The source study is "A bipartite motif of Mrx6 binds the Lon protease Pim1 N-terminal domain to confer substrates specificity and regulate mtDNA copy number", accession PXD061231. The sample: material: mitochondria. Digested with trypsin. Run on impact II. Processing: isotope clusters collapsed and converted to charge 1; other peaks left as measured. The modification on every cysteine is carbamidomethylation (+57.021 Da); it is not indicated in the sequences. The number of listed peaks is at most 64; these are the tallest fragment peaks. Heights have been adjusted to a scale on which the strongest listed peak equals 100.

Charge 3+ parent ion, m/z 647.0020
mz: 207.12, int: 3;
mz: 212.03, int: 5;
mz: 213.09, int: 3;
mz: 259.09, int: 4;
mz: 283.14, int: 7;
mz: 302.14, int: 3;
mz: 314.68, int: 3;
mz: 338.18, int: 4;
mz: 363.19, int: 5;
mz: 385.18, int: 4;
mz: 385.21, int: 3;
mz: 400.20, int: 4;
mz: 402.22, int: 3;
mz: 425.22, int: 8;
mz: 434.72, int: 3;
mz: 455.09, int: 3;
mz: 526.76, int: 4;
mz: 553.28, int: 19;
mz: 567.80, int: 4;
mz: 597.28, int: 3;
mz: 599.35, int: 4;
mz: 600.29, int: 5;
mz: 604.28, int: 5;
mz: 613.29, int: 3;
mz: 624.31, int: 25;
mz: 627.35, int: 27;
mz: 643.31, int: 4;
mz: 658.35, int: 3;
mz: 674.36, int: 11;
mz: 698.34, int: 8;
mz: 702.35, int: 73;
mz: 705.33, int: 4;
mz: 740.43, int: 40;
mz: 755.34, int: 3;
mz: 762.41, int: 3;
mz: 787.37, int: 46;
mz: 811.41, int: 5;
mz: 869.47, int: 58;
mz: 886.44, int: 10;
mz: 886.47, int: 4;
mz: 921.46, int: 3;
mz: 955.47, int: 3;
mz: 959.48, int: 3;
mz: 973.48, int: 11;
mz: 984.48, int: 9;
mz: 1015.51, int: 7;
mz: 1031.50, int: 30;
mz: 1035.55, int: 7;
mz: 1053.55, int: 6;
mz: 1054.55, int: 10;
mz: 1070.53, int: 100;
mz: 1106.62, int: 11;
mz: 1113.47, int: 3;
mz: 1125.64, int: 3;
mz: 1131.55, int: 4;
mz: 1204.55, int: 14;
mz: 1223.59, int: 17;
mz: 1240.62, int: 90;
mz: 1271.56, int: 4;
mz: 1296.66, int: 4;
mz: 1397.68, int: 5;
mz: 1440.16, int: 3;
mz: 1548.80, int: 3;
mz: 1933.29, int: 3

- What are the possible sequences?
  REIEVLEPSVYAQSYR
Estimated probability: 99%

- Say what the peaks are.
  - 1070.53: y9+
- 869.47: b7+
- 787.37: y6+
- 740.43: b6+
- 627.35: b5+
- 624.31: y5+
- 553.28: y4+
- 973.48: y8+
- 886.44: y7+
- 425.22: y3+
- 1035.55: b9-H2O+
- 1053.55: b9+
- 600.29: y10++
- 526.76: y9-H2O++
- 385.18: y6-H2O++
- 599.35: a5+
- 338.18: y2+
- 955.47: y8-H2O+
- 434.72: y7-H2O++
- 658.35: b11++